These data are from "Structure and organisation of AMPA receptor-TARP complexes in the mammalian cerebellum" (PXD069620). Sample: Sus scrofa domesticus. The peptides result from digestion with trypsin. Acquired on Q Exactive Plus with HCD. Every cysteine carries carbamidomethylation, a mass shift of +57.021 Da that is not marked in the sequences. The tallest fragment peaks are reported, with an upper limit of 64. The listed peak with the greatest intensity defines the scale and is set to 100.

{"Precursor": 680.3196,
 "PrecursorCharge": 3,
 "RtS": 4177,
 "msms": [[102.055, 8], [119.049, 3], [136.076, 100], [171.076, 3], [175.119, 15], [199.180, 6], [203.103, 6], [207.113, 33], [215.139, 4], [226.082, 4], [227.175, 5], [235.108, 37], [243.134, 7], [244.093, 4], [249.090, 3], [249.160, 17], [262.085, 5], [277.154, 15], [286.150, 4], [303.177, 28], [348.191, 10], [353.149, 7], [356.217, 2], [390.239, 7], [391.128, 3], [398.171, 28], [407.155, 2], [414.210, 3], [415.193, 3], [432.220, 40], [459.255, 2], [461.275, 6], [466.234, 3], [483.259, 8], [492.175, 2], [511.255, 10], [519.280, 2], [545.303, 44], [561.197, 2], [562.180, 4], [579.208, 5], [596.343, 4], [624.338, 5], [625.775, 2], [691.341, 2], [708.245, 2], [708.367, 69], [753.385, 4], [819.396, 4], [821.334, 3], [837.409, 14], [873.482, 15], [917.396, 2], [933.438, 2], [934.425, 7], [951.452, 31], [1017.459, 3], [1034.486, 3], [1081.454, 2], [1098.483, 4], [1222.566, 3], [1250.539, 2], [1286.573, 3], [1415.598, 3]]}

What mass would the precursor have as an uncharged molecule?
In daltons, 2037.937, from (m/z − 1.00728) × 3.

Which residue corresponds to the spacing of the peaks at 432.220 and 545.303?
The distance between the peaks is 113.083, which fits the residue mass of leucine or isoleucine (L/I), 113.084.

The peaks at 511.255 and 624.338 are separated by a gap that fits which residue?
The difference is 113.083, which corresponds to leucine or isoleucine (L/I), residue mass 113.084.

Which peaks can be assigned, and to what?
175.119 -> y1; 303.177 -> y2; 432.220 -> y3; 545.303 -> y4; 708.367 -> y5; 837.409 -> y6; 951.452 -> y7; 1098.483 -> y8; 1286.573 -> y10; 1415.598 -> y11; 235.108 -> b2; 398.171 -> b3; 511.255 -> b4; 624.338 -> b5; 753.385 -> b6; 286.150 -> y2-NH3; 414.210 -> y3-H2O; 415.193 -> y3-NH3; 691.341 -> y5-NH3; 819.396 -> y6-H2O; 933.438 -> y7-H2O; 934.425 -> y7-NH3; 1034.486 -> y8-CH4SO; 1081.454 -> y8-NH3; 1222.566 -> y10-CH4SO; 207.113 -> a2; 483.259 -> a4; 596.343 -> a5; 199.180 -> int(LL-CO); 215.139 -> int(LE-CO); 226.082 -> int(NE-H2O); 227.175 -> int(LL); 243.134 -> int(LE); 244.093 -> int(NE); 249.090 -> int(TM[Oxidation]); 249.160 -> int(YL-CO); 262.085 -> int(M[Oxidation]N); 277.154 -> int(YL); 348.191 -> int(AYL); 356.217 -> int(LLE); 390.239 -> int(YLL); 391.128 -> int(M[Oxidation]NE); 407.155 -> int(NEY); 461.275 -> int(AYLL); 492.175 -> int(TM[Oxidation]NE); 519.280 -> int(YLLE); 102.055 -> immonium E; 136.076 -> immonium Y

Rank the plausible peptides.
YAYLLESTM[Oxidation]NEYIEQR [0.99]